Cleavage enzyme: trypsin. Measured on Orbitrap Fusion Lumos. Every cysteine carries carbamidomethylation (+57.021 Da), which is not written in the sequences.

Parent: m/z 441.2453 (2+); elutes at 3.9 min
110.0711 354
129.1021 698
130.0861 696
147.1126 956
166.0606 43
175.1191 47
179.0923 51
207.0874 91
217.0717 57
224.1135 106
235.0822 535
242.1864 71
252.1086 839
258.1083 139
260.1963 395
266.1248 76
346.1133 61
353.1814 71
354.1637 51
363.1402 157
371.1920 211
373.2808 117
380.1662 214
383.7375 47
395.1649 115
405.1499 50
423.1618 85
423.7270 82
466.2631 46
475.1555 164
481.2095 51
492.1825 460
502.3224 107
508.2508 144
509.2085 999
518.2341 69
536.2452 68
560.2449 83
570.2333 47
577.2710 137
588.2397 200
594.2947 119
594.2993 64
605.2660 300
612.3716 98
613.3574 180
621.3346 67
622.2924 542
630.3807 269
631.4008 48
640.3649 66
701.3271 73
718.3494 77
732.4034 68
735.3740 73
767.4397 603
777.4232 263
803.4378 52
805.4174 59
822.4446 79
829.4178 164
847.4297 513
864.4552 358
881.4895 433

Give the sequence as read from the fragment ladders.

The precursor is at m/z 441.2453, its charge is 2+, and its neutral mass is 880.476 Da.

Beginning at water plus a proton (19.018), read the y ions from the C-terminus:
y1 147.1126: +128.0948 = K
y2 260.1963: +113.0837 = L/I
y3 373.2808: +113.0845 = L/I
y4 502.3224: +129.0416 = E
y5 630.3807: +128.0583 = Q
y6 767.4397: +137.0590 = H
From the end of the y ladder to the whole peptide (MH+): 114.04 = N

b ions in order from the N-terminus, measured from a proton (1.007):
b2 252.1086: +251.1013 = possibly H + N (order not shown)
b3 380.1662: +128.0576 = Q
b4 509.2085: +129.0423 = E
b5 622.2924: +113.0839 = L/I
b6 735.3740: +113.0816 = L/I
The gap from the last b ion to the whole peptide (MH+, less water) is 128.10, which corresponds to K

The matching sequence is NHQEILK, which has a calculated mass of 880.477 Da. These steps cannot tell L from I.

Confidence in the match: very high, 99%
Fragment ions: 110.0711 -> imm. H | 129.1021 -> y1-H2O+ | 130.0861 -> y1-NH3+ | 147.1126 -> y1+ | 224.1135 -> a2+ | 235.0822 -> b2-NH3+ | 242.1864 -> y2-H2O+ | 252.1086 -> b2+ | 258.1083 -> internal QE | 260.1963 -> y2+ | 266.1248 -> internal HQ | 353.1814 -> internal QEI-H2O | 363.1402 -> b3-NH3+ | 371.1920 -> internal QEI | 373.2808 -> y3+ | 380.1662 -> b3+ | 395.1649 -> internal HQE | 492.1825 -> b4-NH3+ | 502.3224 -> y4+ | 508.2508 -> internal HQEI | 509.2085 -> b4+ | 594.2993 -> a5+ | 605.2660 -> b5-NH3+ | 612.3716 -> y5-H2O+ | 613.3574 -> y5-NH3+ | 622.2924 -> b5+ | 630.3807 -> y5+ | 718.3494 -> b6-NH3+ | 735.3740 -> b6+ | 767.4397 -> y6+